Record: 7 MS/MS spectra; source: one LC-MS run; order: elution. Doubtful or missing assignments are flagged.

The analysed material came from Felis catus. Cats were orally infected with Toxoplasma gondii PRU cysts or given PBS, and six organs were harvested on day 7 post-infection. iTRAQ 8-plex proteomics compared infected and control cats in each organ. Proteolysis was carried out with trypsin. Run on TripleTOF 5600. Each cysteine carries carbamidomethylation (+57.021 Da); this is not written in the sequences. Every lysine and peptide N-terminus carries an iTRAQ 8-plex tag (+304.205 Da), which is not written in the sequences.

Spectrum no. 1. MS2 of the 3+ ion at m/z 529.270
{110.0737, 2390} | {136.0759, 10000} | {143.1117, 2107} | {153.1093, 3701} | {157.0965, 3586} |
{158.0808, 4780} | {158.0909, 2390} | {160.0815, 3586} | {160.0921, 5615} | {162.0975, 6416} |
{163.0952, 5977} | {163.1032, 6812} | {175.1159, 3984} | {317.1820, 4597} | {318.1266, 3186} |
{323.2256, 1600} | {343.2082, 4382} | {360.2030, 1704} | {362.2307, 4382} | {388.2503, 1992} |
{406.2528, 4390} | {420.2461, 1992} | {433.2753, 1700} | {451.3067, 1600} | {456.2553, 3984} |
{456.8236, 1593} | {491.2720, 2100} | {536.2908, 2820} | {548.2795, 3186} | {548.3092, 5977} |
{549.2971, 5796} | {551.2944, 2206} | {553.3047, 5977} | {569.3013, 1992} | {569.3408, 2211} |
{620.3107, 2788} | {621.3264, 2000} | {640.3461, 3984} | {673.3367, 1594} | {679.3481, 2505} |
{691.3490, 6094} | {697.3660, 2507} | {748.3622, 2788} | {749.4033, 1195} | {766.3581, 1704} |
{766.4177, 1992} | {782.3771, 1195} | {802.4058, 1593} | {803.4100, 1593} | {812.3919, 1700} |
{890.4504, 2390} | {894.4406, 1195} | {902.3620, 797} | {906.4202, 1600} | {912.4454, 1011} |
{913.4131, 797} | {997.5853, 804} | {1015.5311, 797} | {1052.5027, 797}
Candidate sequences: no peptide assigned

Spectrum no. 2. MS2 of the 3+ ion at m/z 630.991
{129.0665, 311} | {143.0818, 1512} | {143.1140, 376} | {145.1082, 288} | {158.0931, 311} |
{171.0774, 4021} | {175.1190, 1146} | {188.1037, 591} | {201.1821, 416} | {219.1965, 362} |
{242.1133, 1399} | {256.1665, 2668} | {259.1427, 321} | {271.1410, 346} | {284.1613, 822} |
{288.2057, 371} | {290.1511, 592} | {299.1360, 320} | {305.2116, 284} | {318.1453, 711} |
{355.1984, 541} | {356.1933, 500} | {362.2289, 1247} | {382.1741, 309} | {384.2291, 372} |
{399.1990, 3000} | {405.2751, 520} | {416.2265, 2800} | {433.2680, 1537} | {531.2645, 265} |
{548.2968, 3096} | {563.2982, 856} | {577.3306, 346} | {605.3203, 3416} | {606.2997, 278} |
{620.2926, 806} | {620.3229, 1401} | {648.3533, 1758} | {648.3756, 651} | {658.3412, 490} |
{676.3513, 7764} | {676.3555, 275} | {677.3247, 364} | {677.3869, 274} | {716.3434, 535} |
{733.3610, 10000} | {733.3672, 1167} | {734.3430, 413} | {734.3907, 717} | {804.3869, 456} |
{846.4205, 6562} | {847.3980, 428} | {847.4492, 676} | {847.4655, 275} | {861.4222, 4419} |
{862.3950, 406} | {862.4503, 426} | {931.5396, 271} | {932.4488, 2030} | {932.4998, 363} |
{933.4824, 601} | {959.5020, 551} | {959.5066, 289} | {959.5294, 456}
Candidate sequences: no peptide assigned

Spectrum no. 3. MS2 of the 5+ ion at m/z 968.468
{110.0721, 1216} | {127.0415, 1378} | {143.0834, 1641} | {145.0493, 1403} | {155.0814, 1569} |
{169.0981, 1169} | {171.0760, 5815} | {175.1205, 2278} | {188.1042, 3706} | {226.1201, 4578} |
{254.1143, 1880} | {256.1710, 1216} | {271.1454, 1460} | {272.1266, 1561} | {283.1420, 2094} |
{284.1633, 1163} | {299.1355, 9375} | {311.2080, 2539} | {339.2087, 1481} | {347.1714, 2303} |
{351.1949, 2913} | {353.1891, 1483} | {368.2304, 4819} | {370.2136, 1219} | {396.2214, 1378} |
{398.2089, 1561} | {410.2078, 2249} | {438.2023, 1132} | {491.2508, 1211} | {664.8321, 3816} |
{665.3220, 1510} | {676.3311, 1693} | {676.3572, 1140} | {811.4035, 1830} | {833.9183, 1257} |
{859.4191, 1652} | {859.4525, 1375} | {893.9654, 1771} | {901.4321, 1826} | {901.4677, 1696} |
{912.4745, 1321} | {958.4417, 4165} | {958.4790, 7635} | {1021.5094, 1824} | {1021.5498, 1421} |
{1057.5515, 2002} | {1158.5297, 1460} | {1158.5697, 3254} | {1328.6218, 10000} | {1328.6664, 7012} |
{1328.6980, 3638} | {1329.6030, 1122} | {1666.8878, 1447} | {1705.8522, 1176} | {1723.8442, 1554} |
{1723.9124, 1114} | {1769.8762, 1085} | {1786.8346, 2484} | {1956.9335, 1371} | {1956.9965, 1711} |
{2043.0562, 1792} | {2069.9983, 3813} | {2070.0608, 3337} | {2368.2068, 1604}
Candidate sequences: no confident match

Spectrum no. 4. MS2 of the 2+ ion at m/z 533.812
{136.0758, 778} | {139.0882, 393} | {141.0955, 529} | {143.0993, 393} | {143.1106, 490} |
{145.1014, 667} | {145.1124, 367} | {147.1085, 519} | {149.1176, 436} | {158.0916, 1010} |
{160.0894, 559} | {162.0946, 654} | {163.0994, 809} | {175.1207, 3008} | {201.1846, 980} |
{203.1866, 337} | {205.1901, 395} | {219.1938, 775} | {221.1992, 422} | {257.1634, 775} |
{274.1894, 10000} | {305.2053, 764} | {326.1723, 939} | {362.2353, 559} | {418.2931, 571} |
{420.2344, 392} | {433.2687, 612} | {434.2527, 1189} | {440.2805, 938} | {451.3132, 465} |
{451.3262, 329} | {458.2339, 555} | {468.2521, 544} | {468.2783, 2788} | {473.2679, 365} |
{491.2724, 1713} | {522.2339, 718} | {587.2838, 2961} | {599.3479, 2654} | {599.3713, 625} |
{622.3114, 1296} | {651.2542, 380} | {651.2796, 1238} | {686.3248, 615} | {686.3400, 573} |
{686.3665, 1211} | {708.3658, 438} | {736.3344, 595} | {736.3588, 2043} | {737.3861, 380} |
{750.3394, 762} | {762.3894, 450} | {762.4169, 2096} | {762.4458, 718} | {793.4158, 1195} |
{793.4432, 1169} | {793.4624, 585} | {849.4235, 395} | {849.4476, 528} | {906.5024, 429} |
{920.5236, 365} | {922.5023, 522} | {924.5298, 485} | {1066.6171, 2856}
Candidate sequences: none found

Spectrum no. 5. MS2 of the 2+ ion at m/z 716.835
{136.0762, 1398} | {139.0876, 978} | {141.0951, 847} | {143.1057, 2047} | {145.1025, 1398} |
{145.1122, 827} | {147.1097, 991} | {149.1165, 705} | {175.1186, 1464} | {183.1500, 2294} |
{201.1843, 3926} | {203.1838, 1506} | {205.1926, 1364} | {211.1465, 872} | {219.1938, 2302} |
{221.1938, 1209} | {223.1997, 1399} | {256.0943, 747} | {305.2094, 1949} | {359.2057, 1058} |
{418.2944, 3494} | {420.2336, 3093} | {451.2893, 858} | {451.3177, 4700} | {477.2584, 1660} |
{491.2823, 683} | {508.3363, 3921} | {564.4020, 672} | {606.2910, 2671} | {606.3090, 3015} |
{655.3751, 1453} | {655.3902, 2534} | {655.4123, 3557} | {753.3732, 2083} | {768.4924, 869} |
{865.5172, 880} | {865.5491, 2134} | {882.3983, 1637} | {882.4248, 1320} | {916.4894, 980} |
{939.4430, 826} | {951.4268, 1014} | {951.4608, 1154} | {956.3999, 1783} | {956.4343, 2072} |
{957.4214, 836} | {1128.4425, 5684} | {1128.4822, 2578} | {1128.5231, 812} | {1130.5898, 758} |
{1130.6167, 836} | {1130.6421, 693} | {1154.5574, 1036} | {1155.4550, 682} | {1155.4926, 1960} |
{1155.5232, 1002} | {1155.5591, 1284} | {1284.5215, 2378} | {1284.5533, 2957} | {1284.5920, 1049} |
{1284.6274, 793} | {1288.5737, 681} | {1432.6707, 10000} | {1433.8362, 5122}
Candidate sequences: no confident match

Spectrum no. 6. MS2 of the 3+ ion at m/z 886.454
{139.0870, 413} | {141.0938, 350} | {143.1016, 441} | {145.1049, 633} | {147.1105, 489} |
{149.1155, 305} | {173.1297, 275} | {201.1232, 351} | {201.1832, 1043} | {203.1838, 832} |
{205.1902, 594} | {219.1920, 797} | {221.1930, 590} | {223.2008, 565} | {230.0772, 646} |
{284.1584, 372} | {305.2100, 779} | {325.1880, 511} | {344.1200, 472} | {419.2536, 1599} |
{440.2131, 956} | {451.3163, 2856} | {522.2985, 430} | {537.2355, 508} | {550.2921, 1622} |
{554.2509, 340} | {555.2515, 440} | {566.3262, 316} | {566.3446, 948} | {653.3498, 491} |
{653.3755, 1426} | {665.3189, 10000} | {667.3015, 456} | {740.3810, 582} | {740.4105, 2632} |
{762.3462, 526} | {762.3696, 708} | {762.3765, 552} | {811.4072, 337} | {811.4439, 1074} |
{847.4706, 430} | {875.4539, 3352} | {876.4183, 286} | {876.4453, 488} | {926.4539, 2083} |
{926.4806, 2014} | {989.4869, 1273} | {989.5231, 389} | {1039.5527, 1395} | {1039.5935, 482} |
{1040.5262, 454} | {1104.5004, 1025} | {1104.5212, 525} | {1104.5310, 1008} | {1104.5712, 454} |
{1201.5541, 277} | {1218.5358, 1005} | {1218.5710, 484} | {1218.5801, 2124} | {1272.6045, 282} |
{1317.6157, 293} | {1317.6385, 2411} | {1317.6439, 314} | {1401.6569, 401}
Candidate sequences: unknown

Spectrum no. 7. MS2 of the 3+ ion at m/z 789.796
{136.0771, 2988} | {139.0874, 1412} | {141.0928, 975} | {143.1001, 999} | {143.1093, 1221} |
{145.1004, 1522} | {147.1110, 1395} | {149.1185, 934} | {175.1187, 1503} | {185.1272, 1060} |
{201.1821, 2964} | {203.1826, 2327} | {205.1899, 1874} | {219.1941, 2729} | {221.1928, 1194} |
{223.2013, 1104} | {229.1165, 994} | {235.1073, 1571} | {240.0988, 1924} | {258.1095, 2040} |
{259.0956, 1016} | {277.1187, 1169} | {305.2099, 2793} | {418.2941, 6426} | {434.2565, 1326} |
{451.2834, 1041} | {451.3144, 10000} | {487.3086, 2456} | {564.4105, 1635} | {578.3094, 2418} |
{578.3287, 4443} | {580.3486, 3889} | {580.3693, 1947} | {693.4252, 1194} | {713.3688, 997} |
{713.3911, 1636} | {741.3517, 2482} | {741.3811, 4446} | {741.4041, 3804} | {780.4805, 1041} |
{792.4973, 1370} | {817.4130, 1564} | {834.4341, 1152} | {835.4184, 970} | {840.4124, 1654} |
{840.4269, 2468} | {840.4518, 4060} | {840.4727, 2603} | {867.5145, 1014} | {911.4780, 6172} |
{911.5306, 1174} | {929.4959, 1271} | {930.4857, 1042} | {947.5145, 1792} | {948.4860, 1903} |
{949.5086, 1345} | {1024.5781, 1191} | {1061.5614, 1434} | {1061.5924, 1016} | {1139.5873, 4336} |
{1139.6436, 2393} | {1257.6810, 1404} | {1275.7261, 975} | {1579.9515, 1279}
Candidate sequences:
1. ENQASLLLTMAVDLIK, probability 0.65
Fragment ions:
451.31 → y1
947.51 → b6
564.41 → y2
817.41 → b5-NH3
1257.68 → b9-NH3
434.26 → b1
929.50 → b6-H2O
834.43 → b5
930.49 → b6-NH3